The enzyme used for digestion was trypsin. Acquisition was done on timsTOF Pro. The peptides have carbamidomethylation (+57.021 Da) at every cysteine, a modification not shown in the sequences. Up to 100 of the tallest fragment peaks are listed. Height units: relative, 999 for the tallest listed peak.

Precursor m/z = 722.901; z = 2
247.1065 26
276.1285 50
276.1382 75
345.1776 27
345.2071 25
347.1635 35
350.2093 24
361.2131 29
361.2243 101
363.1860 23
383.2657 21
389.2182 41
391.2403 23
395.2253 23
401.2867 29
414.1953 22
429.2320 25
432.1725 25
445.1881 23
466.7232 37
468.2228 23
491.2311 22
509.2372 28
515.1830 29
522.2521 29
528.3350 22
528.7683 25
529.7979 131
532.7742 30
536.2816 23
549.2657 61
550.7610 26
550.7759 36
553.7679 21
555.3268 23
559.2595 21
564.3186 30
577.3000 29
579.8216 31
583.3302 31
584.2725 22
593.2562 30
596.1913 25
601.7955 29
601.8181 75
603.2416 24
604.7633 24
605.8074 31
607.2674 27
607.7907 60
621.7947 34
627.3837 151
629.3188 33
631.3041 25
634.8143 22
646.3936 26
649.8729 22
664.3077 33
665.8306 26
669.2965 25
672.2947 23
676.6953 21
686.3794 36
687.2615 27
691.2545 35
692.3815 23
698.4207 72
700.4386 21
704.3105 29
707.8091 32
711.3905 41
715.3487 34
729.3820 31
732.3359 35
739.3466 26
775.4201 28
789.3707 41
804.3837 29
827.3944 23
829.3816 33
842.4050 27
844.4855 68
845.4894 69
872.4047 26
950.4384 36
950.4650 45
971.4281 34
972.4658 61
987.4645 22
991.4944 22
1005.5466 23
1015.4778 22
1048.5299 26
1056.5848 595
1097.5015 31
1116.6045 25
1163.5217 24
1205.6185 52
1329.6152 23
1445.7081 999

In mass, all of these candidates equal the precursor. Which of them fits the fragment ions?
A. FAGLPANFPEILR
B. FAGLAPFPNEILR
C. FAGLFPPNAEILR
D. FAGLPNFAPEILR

D, i.e. FAGLPNFAPEILR.

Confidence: 0.99
Ion assignments:
276.14  b3
361.22  a4
389.22  b4
401.29  y3
627.38  y5
698.42  y6
845.49  y7
1056.58  y9